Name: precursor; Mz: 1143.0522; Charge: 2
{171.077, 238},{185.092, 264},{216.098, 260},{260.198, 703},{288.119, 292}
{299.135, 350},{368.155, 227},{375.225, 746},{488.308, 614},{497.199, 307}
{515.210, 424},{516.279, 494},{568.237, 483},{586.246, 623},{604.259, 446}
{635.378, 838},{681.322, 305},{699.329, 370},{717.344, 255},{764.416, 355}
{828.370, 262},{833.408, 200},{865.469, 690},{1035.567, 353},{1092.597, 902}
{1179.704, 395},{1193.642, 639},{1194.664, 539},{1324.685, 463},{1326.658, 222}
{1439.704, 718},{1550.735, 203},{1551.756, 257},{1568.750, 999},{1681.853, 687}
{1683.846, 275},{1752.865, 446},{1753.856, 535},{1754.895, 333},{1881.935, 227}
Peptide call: GGTTSEALEDMTGGLTEFIDLK
Match probability: 99%
Modifications: none; Theoretical neutral mass: 2284.0781 Da; Precursor error: +5.2 ppm; Observed mass: 2284.090 Da; Residues whose order the peaks leave open: G1-T3, T4-S5, G14-L15, L21-K22
Peak assignments: 1568.750 is y14, 1092.597 is y10, 635.378 is y5, 375.225 is y3, 1439.704 is y13, 260.198 is y2, 865.469 is y7, 1681.853 is y15, 1193.642 is y11, 586.246 is b7-H2O, 488.308 is y4, 1753.856 is y16 isotope, 1324.685 is y12, 604.259 is b7, 1752.865 is y16, 515.210 is b6-H2O, 699.329 is b8-H2O, 764.416 is y6, 1035.567 is y9, 299.135 is b4-H2O, 288.119 is int SEA, 828.370 is b9-H2O, 216.098 is b3, 717.344 is b8, 1881.935 is y17, 1550.735 is y14-H2O

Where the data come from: Protein cleavage by trypsin. Fragmentation type: HCD.